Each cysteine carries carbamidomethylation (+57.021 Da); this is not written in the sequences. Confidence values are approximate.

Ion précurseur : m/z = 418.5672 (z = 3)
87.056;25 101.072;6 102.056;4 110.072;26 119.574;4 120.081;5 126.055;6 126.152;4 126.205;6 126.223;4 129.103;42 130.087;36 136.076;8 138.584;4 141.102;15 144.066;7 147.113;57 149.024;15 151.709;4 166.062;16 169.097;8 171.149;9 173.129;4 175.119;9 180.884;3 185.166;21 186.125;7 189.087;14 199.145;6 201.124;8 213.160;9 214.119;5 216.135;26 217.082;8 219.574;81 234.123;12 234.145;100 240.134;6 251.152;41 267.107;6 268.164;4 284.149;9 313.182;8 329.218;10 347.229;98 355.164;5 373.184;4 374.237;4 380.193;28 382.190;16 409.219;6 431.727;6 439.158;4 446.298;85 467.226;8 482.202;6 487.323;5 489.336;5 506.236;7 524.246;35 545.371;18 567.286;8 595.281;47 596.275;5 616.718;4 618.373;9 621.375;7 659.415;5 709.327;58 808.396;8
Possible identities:
* IHESGANVVLSK (99%)
Molecular formula: C54H92N16O18
Theoretical neutral mass: 1252.6776 Da
Precursor mass error: +1.8 ppm
Matched intensity: 73%
Cleavages seen: 10 of 11
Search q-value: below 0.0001
Protein match: T-complex protein 1 subunit eta (CCT7, Q9VHL2)
Peak labels:
* 87.056 = imm. N
* 102.056 = imm. E
* 110.072 = imm. H
* 129.103 = y1-H2O
* 130.087 = y1-NH3
* 147.113 = y1
* 171.149 = VV-CO internal
* 173.129 = LS-CO internal
* 185.166 = VL-CO internal
* 186.125 = NV-CO internal
* 189.087 = ES-CO internal
* 199.145 = VV internal
* 201.124 = LS internal
* 213.160 = VL internal
* 214.119 = NV internal
* 216.135 = y2-H2O
* 217.082 = ES internal
* 234.145 = y2
* 251.152 = b2
* 267.107 = HE internal
* 329.218 = y3-H2O
* 347.229 = y3
* 355.164 = b7²⁺
* 380.193 = b3
* 446.298 = y4
* 467.226 = b4
* 506.236 = b5-H2O
* 524.246 = b5
* 545.371 = y5
* 567.286 = a6
* 595.281 = b6
* 659.415 = y6
* 709.327 = b7
* 808.396 = b8

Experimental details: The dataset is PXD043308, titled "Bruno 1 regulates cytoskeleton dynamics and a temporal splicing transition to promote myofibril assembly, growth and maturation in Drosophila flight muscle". Sample origin: Drosophila melanogaster. Conditions of this sample: material: flight muscle. Digestion: trypsin. Spectra from Q Exactive HF, fragmentation method HCD.